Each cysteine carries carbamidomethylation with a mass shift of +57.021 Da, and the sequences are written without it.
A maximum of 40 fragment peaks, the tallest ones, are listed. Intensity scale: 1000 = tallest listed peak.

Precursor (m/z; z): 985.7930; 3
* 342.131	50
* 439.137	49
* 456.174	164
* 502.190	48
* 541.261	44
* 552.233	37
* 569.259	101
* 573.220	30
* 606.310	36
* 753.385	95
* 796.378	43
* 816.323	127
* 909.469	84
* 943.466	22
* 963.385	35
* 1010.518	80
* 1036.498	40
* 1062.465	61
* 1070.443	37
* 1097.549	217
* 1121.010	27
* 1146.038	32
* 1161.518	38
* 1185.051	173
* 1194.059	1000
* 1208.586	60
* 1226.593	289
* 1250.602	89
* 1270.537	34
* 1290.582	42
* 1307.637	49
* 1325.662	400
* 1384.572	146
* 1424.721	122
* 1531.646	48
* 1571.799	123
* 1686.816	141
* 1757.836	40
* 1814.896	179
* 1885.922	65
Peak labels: 606.310 -> y5, 753.385 -> y6 +F, 909.469 -> y8 +GV, 1010.518 -> y9 +T, 1097.549 -> y10 +S, 1226.593 -> y11 +E, 1325.662 -> y12 +V, 1424.721 -> y13 +V, 1571.799 -> y14 +F, 1686.816 -> y15 +D, 1814.896 -> y17 +GA, 1885.922 -> y18 +A, 943.466 -> y18++, 1036.498 -> y20++ +GE, 1194.059 -> y22++ +PW[Dioxidation], 1250.602 -> y23++ +I, 456.174 -> b4, 569.259 -> b5 +I, 1070.443 -> b9, 1384.572 -> b13, 1531.646 -> b14 +F, 1208.586 -> y11-H2O, 1185.051 -> y22-H2O++, 552.233 -> b5-NH3, 541.261 -> a5, 342.131 -> internal PED
Proposed peptide: NPEDIPW[Dioxidation]GEAGADFVVESTGVFTDKDK
Certainty: very likely
Other candidates: none
Molecular formula: C130H191N31O48; Theoretical neutral mass: 2954.3458 Da; Matched intensity: 85%; Backbone bonds with an ion: 15 of 26; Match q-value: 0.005; Order taken from the database: N1-D4, P6-W7, G8-E9, G11-A12, G20-V21, T23-K27

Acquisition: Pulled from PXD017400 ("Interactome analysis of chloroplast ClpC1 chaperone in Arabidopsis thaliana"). Taxonomy: Arabidopsis thaliana. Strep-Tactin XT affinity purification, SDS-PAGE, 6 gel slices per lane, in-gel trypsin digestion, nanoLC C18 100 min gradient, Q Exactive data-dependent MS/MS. The sample: material: rosette leaf, StrepTactin affinity eluate. The protein sample was treated with trypsin for digestion. Spectra from Q Exactive.